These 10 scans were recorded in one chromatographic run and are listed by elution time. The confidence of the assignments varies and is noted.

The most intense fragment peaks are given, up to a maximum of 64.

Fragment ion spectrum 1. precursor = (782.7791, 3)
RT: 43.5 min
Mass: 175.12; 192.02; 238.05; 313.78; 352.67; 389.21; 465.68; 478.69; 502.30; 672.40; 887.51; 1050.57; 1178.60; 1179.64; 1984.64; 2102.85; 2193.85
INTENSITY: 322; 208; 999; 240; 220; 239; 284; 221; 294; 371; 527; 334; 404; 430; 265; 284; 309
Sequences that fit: {"KVISTSKAPAAIGAYSQAVLVDR at M+1": 0.90}
PTMs: none; Molecular formula: C104H177N29O32; Monoisotopic mass: 2344.3114 Da; Bonds covered: 7 of 22; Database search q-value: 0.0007
Fragment assignments: y1 (175.12), y3 (389.21), y4 (502.30), y6 (672.40), y8 (887.51), y9 (1050.57), y11 (1178.60)

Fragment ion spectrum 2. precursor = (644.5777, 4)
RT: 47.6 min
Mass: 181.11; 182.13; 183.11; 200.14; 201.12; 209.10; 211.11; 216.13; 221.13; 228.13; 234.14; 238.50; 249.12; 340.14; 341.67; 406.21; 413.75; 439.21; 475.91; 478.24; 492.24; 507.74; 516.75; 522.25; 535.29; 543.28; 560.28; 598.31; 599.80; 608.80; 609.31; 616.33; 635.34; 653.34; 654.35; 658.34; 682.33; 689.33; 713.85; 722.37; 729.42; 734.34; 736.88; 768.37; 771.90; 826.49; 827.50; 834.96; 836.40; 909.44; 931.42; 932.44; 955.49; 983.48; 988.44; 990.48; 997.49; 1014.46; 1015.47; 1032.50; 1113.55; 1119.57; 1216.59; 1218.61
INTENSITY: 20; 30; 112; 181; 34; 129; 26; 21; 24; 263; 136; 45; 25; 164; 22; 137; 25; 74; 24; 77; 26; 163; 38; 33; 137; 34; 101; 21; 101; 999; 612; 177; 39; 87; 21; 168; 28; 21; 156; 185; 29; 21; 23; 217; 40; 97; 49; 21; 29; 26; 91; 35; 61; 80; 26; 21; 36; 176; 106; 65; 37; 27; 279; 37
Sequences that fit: {"AHMVTLDYTVQVPGAGRDGAPGFSK at M+1": 0.99}
PTMs: none; Molecular formula: C113H176N32O35S; Monoisotopic mass: 2573.2697 Da; Bonds covered: 13 of 24; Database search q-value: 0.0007; Protein: Glycine N-methyltransferase (Gnmt, P13255)
Fragment assignments: a2 (181.11), int VT-H2O (183.11), int VQ-CO (200.14), int VT (201.12), b2 (209.10), b4-H2O++ (211.11), y2-H2O (216.13), int VQ (228.13), y2 (234.14), b3 (340.14), y13+++ (406.21), b4 (439.21), b9-H2O++ (507.74), b9++ (516.75), b5-H2O (522.25), y5 (535.29), y12++ (560.28), y13-H2O++ (599.80), y13++ (608.80), b6-H2O (635.34), b6 (653.34), y14++ (658.34), y15-NH3++ (713.85), y15++ (722.37), b7 (768.37), y16++ (771.90), b8 (931.42), b9-H2O (1014.46), b9 (1032.50), b10-H2O (1113.55), y12 (1119.57), y13 (1216.59)

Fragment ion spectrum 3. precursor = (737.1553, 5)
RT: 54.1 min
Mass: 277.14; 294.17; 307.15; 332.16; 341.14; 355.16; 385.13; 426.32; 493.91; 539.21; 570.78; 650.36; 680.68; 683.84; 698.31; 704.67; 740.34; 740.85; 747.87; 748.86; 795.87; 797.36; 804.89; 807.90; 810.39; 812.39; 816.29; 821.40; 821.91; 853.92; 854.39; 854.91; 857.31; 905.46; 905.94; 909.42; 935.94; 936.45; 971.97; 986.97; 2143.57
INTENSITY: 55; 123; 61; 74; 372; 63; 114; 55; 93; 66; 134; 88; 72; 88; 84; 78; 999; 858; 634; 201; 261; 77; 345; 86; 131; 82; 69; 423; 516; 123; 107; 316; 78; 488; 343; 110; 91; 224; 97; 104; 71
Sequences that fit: {"KLC(+57.02)MAALSHQPQEFPAYVEPTNDEIC(+57.02)EAFRK at M+2": 0.90}
PTMs: carbamidomethylation on C3 and carbamidomethylation on C26; Molecular formula: C161H247N43O50S3; Monoisotopic mass: 3678.7269 Da; Bonds covered: 8 of 30; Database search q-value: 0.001; Protein: Vitamin D-binding protein (Gc, P04276)
Fragment assignments: int PAY (332.16), int PQE (355.16), y12+++ (493.91), b10++ (570.78), y5 (650.36), y12++ (740.34), b13++ (747.87), y13-H2O++ (795.87), y6 (810.39), b14-H2O++ (812.39), b14++ (821.40), b14++ iso1 (821.91), y14++ (854.39), y7-H2O (905.46), y15++ (935.94), b17++ (986.97)

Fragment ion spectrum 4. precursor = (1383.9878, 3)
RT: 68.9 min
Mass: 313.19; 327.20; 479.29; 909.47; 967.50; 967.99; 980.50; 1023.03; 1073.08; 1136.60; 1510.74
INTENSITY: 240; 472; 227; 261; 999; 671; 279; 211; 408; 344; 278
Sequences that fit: {"AALAQATDC(+57.02)EVEQWNSDDPIPSKDLEQGVAGAYGLLC(+57.02)R at M+2": 0.50, "AALAQATDC(+57.02)EVEQWNSDDPIPSKDLEQ(+0.98)GVAGAYGLLC(+57.02)R at M+1": 0.05, "none of these": 0.45}
The extra dalton could be deamidation or an isotope peak.
Fragment assignments under the best match: b4 (327.20), y8 (909.47), y18++ (967.50), y9 (980.50), y11 (1136.60)

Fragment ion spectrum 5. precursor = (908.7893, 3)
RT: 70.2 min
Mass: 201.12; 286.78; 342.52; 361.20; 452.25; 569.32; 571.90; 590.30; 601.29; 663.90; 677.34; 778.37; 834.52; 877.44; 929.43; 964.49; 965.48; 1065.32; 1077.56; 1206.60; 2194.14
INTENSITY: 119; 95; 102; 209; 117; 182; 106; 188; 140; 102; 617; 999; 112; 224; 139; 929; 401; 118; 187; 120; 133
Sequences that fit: {"MSVSTLVLQEGATEAEISVTSTQWR at M+1": 0.85, "none of these": 0.15}
PTMs: none; Molecular formula: C116H191N31O42S; Monoisotopic mass: 2722.3484 Da; Bonds covered: 8 of 24; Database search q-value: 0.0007; Protein: Protein AMBP (Ambp, Q64240)
Fragment assignments: int IS (201.12), y2 (361.20), y4 (590.30), b6-H2O (601.29), y5 (677.34), y6 (778.37), y7 (877.44), y8 (964.49), y9 (1077.56), y10 (1206.60)

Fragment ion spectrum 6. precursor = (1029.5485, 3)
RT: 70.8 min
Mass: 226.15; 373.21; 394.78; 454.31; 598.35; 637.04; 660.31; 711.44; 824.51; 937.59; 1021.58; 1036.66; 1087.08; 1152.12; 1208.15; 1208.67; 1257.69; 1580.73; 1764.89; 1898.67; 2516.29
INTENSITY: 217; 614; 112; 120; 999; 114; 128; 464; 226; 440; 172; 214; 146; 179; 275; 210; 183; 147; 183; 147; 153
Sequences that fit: {"VGEGTQVLEMPFKGDDITMVLILPKPEK at M+2": 0.45, "VGEGTQ(+0.98)VLEMPFKGDDITMVLILPKPEK at M+1": 0.15, "none of these": 0.40}
The extra dalton could be deamidation or an isotope peak.
Fragment assignments under the best match: int PK (226.15), y3 (373.21), y5 (598.35), y6 (711.44), y7 (824.51), y8 (937.59), y9 (1036.66)

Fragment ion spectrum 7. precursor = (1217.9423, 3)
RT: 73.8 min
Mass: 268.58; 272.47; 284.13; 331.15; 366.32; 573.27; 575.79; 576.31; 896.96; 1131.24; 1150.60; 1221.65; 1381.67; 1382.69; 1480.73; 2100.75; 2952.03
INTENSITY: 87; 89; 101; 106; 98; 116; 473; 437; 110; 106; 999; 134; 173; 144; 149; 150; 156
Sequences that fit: {"C(+57.02)LGELIC(+57.02)TLNAAKLPADTEVVC(+57.02)APPTAYIDFAR at M+2": 0.55, "none of these": 0.45}
Fragment assignments: int PAD (284.13), b3 (331.15), b5 (573.27), y10++ (575.79), y10 (1150.60), y11 (1221.65), y12 (1381.67), y13 (1480.73)

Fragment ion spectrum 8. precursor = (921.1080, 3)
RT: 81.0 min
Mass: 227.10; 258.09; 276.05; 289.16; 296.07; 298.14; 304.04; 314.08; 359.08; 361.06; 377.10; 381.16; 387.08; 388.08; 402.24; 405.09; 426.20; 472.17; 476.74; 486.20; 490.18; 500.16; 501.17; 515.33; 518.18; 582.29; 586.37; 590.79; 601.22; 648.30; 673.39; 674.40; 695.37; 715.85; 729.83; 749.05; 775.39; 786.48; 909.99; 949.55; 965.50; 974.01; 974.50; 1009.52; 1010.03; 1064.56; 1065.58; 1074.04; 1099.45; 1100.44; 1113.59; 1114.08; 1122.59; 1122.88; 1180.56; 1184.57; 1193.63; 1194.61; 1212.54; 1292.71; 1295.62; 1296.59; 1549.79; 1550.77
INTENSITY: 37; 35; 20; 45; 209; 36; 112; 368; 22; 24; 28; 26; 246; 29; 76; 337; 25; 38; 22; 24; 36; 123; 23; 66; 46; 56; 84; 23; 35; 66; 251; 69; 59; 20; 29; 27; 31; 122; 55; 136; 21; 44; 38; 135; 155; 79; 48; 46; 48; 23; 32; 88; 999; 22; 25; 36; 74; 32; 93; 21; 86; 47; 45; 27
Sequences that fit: {"C(+39.99)C(+57.02)TLPEAQRLPC(+57.02)VEDYLSAILNR": 0.90}
PTMs: cyclised carbamidomethylation on C1, carbamidomethylation on C2 and carbamidomethylation on C12; Monoisotopic mass: 2760.3033 Da; Bonds covered: 19 of 22; Protein: Albumin (Alb, P02770)
Fragment assignments: int PE (227.10), int PC(+57.02) (258.09), a2 (276.05), y2 (289.16), int PEA (298.14), b2 (304.04), a3 (377.10), b3-H2O (387.08), y3 (402.24), b3 (405.09), int PEAQ (426.20), int PC(+57.02)VE (486.20), a4 (490.18), b4-H2O (500.16), y4 (515.33), b4 (518.18), y5 (586.37), int PC(+57.02)VED (601.22), y6 (673.39), y13++ (775.39), y7 (786.48), y15++ (909.99), y8 (949.55), y16-NH3++ (965.50), y16++ (974.01), y17++ (1009.52), y9 (1064.56), y18++ (1074.04), b9 (1099.45), y19-H2O++ (1113.59), y19-NH3++ (1114.08), y19++ (1122.59), b20++ (1180.56), y10 (1193.63), b10 (1212.54), y11 (1292.71), y13 (1549.79)

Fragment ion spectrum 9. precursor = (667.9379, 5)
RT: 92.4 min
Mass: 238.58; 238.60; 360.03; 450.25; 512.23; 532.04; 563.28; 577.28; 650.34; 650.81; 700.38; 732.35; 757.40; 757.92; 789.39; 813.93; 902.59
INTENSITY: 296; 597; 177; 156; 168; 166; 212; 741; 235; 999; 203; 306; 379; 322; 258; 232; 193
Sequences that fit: {"VHRQEDMGSLFYLMLDVLETGC(+57.02)HVLSRK at M+2": 0.90}
PTMs: carbamidomethylation on C22; Molecular formula: C145H233N41O43S3; Monoisotopic mass: 3332.6468 Da; Bonds covered: 6 of 27; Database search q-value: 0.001; Protein: Fetuin-B (Fetub, Q9QX79)
Fragment assignments: y7++ (450.25), b10++ (577.28), b5 (650.34), b11++ (650.81), b12++ (732.35), y13++ (757.40)

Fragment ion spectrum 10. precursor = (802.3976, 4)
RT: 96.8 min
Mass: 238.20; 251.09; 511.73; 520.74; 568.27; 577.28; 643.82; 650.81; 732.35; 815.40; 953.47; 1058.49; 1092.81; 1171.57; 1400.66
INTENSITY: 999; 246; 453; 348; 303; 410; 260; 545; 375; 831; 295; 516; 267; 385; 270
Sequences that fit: {"VHRQEDMGSLFYLMLDVLETGC(+57.02)HVLSR at M+1": 0.90}
PTMs: carbamidomethylation on C22; Molecular formula: C139H221N39O42S3; Monoisotopic mass: 3204.5518 Da; Bonds covered: 7 of 26; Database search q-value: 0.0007; Protein: Fetuin-B (Fetub, Q9QX79)
Fragment assignments: b9-H2O++ (511.73), b9++ (520.74), b10-H2O++ (568.27), b10++ (577.28), b11++ (650.81), b12++ (732.35), y14++ (815.40), y16++ (953.47), y9 (1058.49), y10 (1171.57)

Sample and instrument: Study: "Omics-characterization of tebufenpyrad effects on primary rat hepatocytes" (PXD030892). Biological source: Rattus norvegicus. Sample details: treatment: vehicle (DMSO); dose: 0 µM (1% DMSO); time: 24 h. Peptides were generated by digestion with trypsin. Spectrometer: Q Exactive.